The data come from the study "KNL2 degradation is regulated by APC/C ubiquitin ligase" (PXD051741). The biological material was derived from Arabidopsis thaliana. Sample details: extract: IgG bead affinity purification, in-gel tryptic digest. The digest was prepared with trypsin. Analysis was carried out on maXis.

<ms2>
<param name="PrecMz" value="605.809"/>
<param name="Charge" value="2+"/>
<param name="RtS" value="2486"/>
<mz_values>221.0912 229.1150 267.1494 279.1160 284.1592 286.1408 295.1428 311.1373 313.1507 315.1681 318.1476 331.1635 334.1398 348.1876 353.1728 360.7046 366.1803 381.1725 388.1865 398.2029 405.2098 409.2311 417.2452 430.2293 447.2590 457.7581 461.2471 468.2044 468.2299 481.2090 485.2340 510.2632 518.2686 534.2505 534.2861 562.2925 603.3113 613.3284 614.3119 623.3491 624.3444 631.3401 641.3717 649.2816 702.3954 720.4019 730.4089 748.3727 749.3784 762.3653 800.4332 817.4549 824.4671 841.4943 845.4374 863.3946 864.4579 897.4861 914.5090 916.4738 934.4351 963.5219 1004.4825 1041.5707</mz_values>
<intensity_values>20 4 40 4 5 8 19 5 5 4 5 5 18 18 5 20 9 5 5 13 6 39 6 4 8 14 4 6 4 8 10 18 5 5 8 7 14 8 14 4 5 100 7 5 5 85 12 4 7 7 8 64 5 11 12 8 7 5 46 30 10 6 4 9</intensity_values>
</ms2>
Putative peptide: FFADVPSVNSK - 99%
Modifications: none
Calculated mass: 1209.6030 Da
Share of listed intensity explained: 40%
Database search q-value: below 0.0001
Measured neutral mass: 1209.603 Da
Peak annotations: 348.1876 [y3] | 447.2590 [y4] | 534.2861 [y5] | 631.3401 [y6] | 730.4089 [y7] | 845.4374 [y8] | 916.4738 [y9] | 295.1428 [b2] | 366.1803 [b3] | 481.2090 [b4] | 331.1635 [y3-NH3] | 430.2293 [y4-NH3] | 613.3284 [y6-H2O] | 614.3119 [y6-NH3] | 267.1494 [a2] | 284.1592 [VPS internal] | 286.1408 [ADV internal] | 334.1398 [FAD internal] | 398.2029 [PSVN internal] | 485.2340 [PSVNS internal]